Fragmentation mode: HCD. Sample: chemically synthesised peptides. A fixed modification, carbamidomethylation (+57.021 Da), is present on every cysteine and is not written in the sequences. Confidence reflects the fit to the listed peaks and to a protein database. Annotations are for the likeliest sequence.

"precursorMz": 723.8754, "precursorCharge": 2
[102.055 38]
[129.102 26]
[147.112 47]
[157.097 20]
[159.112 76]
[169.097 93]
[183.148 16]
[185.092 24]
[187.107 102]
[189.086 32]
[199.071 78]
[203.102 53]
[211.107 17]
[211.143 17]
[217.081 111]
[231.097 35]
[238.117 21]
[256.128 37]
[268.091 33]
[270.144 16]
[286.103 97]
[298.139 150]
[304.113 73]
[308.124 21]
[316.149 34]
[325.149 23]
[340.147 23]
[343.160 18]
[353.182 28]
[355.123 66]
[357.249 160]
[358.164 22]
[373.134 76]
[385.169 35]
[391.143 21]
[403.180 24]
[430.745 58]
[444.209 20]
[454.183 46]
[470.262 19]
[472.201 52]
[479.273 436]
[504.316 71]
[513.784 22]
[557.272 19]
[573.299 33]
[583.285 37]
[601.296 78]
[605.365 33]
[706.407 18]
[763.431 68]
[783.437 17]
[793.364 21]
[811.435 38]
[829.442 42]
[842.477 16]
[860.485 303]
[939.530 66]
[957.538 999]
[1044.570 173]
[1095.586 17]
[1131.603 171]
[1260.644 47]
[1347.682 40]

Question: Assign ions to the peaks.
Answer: 102.055 imm. E | 129.102 y(1)-H2O | 147.112 y(1) | 157.097 SP-CO internal | 159.112 a(2) | 169.097 b(2)-H2O | 183.148 PL-CO internal | 185.092 SP internal | 187.107 b(2) | 189.086 SE-CO internal | 199.071 SE-H2O internal | 203.102 TT internal | 211.143 PL internal | 217.081 SE internal | 238.117 PGT-H2O internal | 256.128 PGT internal | 286.103 SES-H2O internal | 298.139 b(3)-H2O | 304.113 SES internal | 316.149 b(3) | 353.182 PPGT internal | 357.249 y(3) | 385.169 b(4)-H2O | 391.143 SESS internal | 403.180 b(4) | 430.745 y(8)²⁺ | 470.262 y(9)-H2O²⁺ | 472.201 b(5)-H2O | 479.273 y(9)²⁺ | 504.316 y(4) | 513.784 y(10)-H2O²⁺ | 601.296 PPGTTF internal | 605.365 y(5) | 706.407 y(6) | 763.431 y(7) | 842.477 y(8)-H2O | 860.485 y(8) | 939.530 y(9)-H2O | 957.538 y(9) | 1044.570 y(10) | 1131.603 y(11) | 1260.644 y(12) | 1347.682 y(13)

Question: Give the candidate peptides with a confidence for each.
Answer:
1. VSESSPPGTTFPLK	0.99

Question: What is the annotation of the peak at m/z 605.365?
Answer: The peak at m/z 605.365 is y(5): the last 5 residues (TFPLK), charge 1+.

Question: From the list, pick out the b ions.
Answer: b2, b3 and b4.